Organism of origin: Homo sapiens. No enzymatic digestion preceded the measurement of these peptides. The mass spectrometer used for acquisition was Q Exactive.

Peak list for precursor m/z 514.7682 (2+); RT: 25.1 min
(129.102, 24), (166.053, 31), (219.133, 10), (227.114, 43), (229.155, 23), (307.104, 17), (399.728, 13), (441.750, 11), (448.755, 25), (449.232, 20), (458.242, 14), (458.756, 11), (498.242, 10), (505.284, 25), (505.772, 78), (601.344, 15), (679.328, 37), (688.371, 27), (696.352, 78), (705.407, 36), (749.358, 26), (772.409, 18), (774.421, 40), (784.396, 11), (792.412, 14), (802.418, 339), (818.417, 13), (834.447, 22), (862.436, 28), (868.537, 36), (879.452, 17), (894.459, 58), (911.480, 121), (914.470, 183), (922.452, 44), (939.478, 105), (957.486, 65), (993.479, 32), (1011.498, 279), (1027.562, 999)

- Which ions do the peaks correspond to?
  227.11 → y2
601.34 → b5
688.37 → b6
774.42 → a7
802.42 → b7
911.48 → a8
922.45 → b8-NH3
939.48 → b8

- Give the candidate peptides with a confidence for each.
  SPRLFSNHA (99%)

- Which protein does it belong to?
  MAU2 chromatid cohesion factor homolog (MAU2, Q9Y6X3), residues 370 to 378.

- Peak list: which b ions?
  b5, b6, b7 and b8.

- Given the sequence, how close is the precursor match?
  Theoretical m/z = 514.7672, thus error = +1.9 ppm.

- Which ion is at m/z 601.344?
  m/z 601.344 is due to b5, that is, the first 5 residues (SPRLF), charge 1+.